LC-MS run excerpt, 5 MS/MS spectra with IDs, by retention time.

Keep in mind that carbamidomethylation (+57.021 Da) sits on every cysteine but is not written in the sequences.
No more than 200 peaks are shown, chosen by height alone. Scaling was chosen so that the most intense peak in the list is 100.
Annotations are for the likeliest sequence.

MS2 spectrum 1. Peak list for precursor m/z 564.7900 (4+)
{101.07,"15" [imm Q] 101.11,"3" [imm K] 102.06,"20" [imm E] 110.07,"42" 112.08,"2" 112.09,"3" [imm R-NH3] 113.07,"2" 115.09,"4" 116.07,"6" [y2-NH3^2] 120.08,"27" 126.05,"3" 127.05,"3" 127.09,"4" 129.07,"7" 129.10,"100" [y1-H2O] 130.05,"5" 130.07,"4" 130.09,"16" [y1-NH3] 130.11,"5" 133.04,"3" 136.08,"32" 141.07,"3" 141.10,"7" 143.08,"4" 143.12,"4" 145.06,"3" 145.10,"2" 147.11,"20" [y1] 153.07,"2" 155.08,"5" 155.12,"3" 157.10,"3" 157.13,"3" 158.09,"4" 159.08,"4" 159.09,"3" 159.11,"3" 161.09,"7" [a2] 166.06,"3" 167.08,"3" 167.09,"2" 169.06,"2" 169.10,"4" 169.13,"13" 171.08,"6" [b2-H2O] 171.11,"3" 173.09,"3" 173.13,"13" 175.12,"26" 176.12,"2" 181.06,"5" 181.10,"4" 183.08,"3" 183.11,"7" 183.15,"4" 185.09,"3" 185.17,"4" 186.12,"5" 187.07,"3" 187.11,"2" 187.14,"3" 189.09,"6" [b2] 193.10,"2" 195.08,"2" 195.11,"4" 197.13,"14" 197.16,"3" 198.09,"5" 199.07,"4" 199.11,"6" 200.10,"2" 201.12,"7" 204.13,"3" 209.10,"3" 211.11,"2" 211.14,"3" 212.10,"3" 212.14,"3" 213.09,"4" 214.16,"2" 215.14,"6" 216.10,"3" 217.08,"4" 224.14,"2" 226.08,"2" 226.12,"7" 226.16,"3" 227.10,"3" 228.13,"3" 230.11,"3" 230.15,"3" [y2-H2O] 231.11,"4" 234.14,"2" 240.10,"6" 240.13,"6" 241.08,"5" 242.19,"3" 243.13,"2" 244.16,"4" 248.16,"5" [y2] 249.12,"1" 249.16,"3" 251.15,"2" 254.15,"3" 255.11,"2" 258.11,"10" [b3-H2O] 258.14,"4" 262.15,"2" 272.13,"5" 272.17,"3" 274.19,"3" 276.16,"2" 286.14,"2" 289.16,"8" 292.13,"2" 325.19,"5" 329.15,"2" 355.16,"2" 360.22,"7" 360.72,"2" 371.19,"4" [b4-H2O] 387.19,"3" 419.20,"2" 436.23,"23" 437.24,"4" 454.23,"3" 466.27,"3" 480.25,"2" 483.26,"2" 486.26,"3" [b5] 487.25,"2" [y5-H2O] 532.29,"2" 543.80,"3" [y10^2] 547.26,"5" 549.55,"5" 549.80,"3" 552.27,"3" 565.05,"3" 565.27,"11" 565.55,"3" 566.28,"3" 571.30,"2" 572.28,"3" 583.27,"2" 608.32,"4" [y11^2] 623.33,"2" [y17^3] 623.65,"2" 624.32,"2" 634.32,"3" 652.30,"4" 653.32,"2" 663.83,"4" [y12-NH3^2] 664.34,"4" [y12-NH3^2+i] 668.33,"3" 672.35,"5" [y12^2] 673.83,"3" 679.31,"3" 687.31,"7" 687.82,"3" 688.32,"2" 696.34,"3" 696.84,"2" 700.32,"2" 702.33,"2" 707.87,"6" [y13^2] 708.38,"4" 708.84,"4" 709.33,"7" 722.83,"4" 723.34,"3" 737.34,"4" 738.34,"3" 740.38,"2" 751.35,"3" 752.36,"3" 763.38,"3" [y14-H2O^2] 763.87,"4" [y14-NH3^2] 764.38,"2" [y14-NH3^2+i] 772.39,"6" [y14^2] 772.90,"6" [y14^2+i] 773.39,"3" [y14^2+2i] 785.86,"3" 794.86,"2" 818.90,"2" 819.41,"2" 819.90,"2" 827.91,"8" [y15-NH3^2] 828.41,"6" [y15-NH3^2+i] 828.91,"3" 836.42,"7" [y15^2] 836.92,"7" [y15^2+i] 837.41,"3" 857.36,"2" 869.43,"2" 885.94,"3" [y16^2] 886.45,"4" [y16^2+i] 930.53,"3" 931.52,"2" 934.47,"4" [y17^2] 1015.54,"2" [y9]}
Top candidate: TSSIPVQEAQEAPRKEEGATK
Chance of being right: 99%
Could also be: n/a
Elemental formula: C94H158N28O36; Explained intensity: 31%

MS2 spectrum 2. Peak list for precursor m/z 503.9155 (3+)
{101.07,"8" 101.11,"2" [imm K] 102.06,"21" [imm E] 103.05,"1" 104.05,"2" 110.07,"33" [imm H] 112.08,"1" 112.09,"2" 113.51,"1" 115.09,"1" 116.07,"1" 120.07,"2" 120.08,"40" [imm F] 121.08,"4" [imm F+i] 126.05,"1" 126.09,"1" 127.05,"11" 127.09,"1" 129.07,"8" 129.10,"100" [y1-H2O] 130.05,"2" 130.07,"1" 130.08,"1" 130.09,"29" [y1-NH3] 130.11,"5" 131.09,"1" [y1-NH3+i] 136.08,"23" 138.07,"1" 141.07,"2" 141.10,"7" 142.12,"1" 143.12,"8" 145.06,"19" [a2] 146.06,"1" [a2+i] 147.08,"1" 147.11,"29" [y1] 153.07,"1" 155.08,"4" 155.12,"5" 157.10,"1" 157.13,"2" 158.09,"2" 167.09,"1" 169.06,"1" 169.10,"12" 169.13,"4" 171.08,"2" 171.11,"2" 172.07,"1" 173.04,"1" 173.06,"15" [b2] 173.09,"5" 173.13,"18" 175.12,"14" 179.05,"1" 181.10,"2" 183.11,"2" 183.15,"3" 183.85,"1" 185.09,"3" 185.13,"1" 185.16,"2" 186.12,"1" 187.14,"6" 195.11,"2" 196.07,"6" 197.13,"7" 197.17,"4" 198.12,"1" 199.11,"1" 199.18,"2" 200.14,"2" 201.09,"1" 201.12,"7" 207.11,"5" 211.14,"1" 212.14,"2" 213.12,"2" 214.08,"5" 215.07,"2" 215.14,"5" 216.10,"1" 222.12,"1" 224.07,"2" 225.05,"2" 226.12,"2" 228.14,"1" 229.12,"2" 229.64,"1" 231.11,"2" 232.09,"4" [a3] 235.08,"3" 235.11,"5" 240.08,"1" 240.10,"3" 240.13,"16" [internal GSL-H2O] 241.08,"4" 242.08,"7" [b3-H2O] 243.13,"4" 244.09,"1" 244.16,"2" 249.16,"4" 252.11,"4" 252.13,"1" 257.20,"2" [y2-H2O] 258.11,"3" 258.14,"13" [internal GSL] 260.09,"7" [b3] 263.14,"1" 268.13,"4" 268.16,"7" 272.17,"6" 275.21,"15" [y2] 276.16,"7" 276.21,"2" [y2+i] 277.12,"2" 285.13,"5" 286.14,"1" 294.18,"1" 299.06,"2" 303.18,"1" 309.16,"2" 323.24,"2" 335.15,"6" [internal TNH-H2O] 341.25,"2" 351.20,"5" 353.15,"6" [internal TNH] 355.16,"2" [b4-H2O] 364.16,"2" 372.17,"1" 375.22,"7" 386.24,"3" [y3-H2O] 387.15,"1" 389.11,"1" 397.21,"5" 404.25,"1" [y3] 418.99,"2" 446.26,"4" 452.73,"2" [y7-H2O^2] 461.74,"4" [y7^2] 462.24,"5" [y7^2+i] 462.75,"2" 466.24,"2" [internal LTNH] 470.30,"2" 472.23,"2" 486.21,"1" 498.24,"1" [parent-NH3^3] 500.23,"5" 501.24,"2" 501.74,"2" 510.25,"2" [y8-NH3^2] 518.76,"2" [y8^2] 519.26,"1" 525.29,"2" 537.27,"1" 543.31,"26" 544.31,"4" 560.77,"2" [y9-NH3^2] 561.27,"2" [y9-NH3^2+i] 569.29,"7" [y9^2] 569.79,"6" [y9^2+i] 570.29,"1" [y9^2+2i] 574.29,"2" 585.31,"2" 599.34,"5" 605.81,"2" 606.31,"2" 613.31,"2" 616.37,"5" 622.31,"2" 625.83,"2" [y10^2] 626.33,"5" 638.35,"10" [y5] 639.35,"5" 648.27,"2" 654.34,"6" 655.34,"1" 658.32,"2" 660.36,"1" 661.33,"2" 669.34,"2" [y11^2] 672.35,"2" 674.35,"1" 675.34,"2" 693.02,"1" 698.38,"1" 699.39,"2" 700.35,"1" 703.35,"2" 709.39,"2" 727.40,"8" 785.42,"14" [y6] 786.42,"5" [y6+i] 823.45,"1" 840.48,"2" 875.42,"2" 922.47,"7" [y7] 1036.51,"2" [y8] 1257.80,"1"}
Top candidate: N(+0.98)GSLTNHFSFEKK
Chance of being right: 99%
Could also be: n/a
Elemental formula: C67H100N18O22; Explained intensity: 48%

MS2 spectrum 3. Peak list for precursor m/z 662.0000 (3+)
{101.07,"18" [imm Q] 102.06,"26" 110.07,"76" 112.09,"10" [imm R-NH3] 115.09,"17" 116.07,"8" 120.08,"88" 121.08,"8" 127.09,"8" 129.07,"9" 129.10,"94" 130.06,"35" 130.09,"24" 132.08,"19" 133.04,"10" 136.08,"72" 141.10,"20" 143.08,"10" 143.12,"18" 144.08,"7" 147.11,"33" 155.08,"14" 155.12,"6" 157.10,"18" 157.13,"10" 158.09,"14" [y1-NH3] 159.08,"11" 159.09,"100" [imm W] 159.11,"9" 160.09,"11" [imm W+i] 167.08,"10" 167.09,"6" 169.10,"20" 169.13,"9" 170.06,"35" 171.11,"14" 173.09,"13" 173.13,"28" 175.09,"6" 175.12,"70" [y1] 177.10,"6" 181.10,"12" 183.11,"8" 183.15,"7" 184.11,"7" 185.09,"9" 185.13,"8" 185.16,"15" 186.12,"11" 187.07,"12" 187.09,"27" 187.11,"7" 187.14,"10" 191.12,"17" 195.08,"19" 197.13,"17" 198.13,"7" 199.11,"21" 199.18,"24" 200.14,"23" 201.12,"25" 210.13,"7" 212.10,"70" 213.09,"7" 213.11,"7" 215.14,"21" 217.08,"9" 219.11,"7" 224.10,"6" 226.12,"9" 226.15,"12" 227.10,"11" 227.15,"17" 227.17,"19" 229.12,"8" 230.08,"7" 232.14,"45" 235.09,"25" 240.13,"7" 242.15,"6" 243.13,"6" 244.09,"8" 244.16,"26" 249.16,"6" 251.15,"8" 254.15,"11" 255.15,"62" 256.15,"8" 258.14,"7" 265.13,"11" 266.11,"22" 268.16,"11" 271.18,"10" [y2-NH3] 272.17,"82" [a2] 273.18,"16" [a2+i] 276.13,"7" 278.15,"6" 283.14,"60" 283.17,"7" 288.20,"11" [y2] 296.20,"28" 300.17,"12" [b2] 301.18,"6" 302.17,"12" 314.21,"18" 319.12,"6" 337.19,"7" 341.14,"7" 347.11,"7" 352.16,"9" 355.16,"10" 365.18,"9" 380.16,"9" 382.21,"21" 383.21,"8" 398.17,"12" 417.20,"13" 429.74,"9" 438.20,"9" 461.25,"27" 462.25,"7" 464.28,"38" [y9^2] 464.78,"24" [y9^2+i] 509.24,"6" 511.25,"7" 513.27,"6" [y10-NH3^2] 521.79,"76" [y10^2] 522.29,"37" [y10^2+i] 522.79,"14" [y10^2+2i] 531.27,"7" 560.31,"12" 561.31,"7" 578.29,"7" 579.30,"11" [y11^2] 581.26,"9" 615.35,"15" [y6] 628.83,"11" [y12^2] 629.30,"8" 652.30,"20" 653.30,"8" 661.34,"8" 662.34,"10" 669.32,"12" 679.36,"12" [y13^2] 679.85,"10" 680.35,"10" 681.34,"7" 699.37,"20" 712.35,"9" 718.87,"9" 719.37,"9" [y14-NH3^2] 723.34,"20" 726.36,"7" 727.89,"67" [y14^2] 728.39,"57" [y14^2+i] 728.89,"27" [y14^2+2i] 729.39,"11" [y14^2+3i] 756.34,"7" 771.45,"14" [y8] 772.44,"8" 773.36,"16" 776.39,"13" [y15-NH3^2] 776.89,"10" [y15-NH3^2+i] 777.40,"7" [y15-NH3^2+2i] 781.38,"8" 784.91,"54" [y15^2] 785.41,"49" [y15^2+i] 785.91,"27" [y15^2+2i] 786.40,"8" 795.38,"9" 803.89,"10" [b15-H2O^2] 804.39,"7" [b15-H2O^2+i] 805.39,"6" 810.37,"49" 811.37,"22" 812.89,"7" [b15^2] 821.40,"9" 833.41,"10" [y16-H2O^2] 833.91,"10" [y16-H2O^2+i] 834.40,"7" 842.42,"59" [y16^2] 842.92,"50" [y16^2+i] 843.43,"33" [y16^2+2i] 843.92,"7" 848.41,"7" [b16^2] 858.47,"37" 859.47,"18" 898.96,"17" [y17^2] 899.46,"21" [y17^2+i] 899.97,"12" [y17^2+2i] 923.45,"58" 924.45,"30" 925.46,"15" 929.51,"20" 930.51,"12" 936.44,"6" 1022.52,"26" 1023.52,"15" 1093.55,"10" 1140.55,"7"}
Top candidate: WIDNPTVDDRGVGQAAIR as its M+1 isotope
Chance of being right: 90%
Could also be: n/a
Elemental formula: C85H135N27O28; Explained intensity: 32%

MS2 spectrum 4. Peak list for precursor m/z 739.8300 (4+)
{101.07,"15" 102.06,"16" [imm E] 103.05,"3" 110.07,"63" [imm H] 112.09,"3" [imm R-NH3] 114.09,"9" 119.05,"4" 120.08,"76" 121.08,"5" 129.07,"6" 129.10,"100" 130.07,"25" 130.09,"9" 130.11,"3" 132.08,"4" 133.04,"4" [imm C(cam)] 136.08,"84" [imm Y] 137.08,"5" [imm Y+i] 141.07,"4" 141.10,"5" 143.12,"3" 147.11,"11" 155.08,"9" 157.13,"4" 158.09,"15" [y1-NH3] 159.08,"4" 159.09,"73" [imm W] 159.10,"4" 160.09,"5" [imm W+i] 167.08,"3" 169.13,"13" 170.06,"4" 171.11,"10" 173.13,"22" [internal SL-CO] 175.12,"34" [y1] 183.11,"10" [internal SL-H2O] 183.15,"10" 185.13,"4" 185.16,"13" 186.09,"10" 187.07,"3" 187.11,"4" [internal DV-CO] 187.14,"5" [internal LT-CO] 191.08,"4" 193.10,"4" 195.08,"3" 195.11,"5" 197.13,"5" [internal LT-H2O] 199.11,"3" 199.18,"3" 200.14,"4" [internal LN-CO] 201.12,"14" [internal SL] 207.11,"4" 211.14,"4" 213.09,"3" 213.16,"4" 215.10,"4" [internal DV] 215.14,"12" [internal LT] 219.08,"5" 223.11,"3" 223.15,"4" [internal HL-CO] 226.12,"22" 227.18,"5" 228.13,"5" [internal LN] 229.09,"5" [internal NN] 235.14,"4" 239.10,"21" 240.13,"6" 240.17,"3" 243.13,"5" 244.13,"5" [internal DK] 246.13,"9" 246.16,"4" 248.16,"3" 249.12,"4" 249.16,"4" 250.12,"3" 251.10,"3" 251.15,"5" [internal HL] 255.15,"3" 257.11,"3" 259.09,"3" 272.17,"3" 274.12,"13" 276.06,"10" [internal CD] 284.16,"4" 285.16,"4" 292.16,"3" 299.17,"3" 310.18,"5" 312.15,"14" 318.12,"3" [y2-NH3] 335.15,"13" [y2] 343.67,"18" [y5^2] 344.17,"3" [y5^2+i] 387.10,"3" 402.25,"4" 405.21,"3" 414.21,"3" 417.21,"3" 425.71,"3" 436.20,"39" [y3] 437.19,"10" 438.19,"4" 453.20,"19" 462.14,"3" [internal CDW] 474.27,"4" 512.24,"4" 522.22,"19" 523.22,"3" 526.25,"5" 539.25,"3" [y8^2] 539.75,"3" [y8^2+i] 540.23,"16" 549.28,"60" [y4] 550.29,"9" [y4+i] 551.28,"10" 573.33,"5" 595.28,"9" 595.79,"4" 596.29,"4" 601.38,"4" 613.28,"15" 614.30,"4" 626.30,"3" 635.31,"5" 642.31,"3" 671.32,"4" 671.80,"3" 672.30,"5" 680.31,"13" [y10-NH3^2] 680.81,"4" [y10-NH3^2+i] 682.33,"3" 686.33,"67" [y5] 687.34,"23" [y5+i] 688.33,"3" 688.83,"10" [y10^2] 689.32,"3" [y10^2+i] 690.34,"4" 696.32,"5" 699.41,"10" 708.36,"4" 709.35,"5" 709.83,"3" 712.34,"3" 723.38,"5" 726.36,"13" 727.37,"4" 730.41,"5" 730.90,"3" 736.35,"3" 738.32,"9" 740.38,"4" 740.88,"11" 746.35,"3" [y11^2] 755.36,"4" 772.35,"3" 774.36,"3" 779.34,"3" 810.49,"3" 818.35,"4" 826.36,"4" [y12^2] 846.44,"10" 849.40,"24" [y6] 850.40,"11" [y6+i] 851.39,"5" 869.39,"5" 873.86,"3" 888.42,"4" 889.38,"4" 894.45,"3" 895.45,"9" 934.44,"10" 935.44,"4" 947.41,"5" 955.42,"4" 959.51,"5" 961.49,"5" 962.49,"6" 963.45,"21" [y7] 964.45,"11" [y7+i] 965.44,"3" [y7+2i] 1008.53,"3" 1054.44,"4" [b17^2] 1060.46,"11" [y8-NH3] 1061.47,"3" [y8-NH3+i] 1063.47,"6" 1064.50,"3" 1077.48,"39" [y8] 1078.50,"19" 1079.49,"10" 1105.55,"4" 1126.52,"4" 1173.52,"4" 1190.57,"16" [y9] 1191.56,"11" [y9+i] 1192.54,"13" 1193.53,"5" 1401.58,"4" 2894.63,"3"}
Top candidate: (+42.01)-M(+15.99)IDVDSLTDKECDWLNNYHLTCR
Chance of being right: 90%
Could also be: n/a
Elemental formula: C124H190N34O44S3; Explained intensity: 45%

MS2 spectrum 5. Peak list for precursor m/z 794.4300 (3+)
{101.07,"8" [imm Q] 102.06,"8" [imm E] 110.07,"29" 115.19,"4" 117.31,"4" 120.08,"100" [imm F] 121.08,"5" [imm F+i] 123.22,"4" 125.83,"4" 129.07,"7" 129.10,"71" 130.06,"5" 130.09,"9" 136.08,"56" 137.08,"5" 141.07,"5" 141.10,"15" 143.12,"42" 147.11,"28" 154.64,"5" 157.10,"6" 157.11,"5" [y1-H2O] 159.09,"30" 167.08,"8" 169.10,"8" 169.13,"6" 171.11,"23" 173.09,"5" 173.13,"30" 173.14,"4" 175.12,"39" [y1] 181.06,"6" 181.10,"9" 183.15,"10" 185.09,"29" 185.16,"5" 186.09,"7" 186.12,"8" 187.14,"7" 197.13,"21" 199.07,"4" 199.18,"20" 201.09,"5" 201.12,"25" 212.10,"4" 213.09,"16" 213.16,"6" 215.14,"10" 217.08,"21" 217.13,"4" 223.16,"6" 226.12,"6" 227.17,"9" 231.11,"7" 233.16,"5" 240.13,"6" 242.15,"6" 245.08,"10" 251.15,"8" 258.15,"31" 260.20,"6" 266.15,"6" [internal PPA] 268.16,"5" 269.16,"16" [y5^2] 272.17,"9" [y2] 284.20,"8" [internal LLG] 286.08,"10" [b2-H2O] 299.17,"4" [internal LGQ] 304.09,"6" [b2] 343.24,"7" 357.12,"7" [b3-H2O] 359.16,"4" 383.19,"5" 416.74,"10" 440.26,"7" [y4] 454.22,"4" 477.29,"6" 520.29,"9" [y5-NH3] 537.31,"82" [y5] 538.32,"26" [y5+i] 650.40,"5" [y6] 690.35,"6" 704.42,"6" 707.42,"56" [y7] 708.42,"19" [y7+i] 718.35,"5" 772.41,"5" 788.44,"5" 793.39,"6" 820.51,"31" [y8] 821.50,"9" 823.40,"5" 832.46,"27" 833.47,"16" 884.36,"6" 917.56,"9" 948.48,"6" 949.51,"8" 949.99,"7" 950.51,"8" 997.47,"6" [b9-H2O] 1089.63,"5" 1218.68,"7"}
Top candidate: (+43.01)-EMAGDNKLLGQFTLIGIPPAPR
Chance of being right: 90%
Could also be: n/a
Elemental formula: C106H173N29O31S; Explained intensity: 34%

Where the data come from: The sample comes from Homo sapiens. Breast tumor biopsy proteomes were interpreted against reference proteome profiles of primary mammary fibroblasts (quiescent, TGFβ- or IL-1β-treated) and of a breast carcinoma cell line. This dataset holds the reference profile of untreated ZR-75-1 breast cancer cells, cytoplasmic fraction, analysed by label-free shotgun proteomics. Experimental condition: strain: ZR-75-1; material: cultured breast cancer cells; health: breast carcinoma cell line; method: label-free LC-MS/MS, Q Exactive. The sample was digested using trypsin. Fragmented by HCD.